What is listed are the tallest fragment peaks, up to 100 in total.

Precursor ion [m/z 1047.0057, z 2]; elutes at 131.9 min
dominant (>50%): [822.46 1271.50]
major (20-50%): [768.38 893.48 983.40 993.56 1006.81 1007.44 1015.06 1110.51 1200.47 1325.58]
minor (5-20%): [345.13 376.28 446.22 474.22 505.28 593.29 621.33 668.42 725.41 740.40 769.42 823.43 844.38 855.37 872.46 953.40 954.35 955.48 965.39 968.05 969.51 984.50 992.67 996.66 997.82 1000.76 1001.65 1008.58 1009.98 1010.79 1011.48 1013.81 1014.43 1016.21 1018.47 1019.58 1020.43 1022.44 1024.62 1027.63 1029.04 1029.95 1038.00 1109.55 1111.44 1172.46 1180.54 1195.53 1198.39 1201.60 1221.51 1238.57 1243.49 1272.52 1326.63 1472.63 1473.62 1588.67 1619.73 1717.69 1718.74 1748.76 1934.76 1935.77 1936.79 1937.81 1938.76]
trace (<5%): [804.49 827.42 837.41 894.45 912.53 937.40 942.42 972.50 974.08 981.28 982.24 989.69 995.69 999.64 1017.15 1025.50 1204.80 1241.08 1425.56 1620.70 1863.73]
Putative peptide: [TMT6plex]-DEFFSQGC[Carbamidomethyl]APGYEK[TMT6plex]
Posterior probability: 0.99
Modifications: a TMT 6/10/11-plex tag on the N-terminus, carbamidomethylation on C8 and a TMT 6/10/11-plex tag on K14 | Precursor error: -0.4 ppm | Explained intensity: 60% | Measured neutral mass: 2091.997 Da | Cleavage: one end was not made by the enzyme
Explained peaks: y5 at 822.46 | b9 at 1271.50 | y8 at 1110.51 | b8 at 1200.47 | y10 at 1325.58 | b6 at 983.40 | b4 at 768.38 | y6 at 893.48 | b3 at 621.33 | b13 at 1717.69 | y11 at 1472.63 | y5 M+1 at 823.43 | b9 M+1 at 1272.52 | b2 at 474.22 | b6-H2O at 965.39 | b5 at 855.37 | y1 at 376.28 | y12 at 1619.73 | precursor-H2O++ at 1038.00 | y9 at 1238.57 | a4 at 740.40 | y13 at 1748.76 | a8 at 1172.46 | b8 M+1 at 1201.60 | y4 at 725.41 | y8 M+1 at 1111.44 | y2 at 505.28 | b1 at 345.13 | y10 M+1 at 1326.63 | b6 M+1 at 984.50 | y11 M+1 at 1473.62 | y9-NH3 at 1221.51 | b13 M+1 at 1718.74 | y3 at 668.42 | b12 at 1588.67 | a9 at 1243.49 | a6 at 955.48 | a3 at 593.29 | b4 M+1 at 769.42 | b7-H2O at 1022.44 | a2 at 446.22 | y12 M+1 at 1620.70 | y6 M+1 at 894.45 | a5 at 827.42 | b11 at 1425.56 | b5-H2O at 837.41 | y5-H2O at 804.49

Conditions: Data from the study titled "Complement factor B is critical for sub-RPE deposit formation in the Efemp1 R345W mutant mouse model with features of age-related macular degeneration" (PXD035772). Organism of origin: Mus musculus. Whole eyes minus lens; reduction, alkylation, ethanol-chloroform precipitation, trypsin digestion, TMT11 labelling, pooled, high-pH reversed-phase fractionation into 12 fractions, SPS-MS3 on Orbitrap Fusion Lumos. The enzyme used for digestion was trypsin. Mass spectrometer: Orbitrap Fusion Lumos. Fragmentation method: CID. Fragment masses are of low resolution, good to about 0.5 m/z.